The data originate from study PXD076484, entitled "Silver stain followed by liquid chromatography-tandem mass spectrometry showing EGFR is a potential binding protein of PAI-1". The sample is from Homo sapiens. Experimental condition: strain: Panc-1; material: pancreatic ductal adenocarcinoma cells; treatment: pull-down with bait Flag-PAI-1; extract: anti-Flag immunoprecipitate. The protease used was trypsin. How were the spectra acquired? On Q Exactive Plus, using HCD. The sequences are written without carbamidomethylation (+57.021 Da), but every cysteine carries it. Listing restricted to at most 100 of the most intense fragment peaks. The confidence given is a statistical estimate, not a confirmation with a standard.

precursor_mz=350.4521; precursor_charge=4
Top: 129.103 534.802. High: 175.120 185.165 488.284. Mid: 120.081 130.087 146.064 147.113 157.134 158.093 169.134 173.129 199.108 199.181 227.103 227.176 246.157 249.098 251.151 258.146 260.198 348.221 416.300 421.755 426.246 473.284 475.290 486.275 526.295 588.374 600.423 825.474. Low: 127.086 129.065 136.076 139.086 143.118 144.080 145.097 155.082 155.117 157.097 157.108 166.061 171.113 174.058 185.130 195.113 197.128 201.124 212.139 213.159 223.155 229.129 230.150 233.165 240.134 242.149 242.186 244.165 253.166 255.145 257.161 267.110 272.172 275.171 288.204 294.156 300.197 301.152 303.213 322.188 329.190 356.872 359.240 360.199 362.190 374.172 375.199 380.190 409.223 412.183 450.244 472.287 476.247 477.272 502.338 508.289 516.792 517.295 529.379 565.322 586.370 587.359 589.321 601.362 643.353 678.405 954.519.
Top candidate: TTKPEFLRPGPR - 99%
PTMs: none | Molecular formula: C63H103N19O17 | Calculated mass: 1397.7779 Da | Error: +1.0 ppm | Share of listed intensity explained: 33% | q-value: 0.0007 | Protein match: Girdin (CCDC88A, Q3V6T2) | Residues: 1748-1759 | Precursor neutral mass: 1397.779 Da
Interpreted peaks:
175.12 y1
272.17 y2
329.19 y3
426.25 y4
348.22 y6²⁺
421.76 y7²⁺
486.28 y8²⁺
534.80 y9²⁺
356.87 y9³⁺
409.22 b7²⁺
157.11 y1-H2O
158.09 y1-NH3
255.15 y2-NH3
565.32 y5-NH3
678.41 y6-NH3
825.47 y7-NH3
954.52 y8-NH3
477.27 y8-H2O²⁺
526.30 y9-NH3²⁺
157.10 b3-H2O²⁺
374.17 internal PEF
643.35 internal PEFLR
120.08 imm. F